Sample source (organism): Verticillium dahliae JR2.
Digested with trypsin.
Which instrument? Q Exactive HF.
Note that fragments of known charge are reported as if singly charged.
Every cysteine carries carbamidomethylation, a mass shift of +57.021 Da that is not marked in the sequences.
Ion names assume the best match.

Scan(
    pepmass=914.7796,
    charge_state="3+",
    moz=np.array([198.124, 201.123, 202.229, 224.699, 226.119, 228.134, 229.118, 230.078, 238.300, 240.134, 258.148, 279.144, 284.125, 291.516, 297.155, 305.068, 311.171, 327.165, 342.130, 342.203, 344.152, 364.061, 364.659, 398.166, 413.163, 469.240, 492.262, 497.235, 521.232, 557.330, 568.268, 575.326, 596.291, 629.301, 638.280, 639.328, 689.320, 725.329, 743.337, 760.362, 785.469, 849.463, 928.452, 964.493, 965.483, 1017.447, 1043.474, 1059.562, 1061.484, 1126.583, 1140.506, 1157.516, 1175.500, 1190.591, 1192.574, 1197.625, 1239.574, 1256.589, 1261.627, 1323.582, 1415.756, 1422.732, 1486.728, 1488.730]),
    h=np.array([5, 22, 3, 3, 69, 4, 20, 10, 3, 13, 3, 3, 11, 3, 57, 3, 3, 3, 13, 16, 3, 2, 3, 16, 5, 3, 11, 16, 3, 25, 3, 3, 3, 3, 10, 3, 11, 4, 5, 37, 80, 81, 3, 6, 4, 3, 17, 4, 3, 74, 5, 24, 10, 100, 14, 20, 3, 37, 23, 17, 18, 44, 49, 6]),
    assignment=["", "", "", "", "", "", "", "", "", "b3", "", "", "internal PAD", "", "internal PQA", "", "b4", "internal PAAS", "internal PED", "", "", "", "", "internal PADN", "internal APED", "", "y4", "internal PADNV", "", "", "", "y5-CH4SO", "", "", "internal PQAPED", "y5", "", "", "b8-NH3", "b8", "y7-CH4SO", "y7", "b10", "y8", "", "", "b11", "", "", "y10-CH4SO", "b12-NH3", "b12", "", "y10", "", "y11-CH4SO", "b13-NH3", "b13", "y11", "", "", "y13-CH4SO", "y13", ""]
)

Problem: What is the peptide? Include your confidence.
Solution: APAASTNFPADNVPQAPEDPLFGLM(+15.99)R
Certainty: almost certain
Could also be: nothing close

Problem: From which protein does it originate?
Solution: Aspartate aminotransferase (BJF96_g9095, A0AA45AHJ9), residues 38 to 63 (shared; other genes: 1).

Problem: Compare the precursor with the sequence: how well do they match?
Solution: Expected m/z 914.7779; deviation +1.8 ppm.

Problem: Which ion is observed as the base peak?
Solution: m/z 1190.591 is assigned as y10, that is, the last 10 residues (PEDPLFGLMR), charge 1+.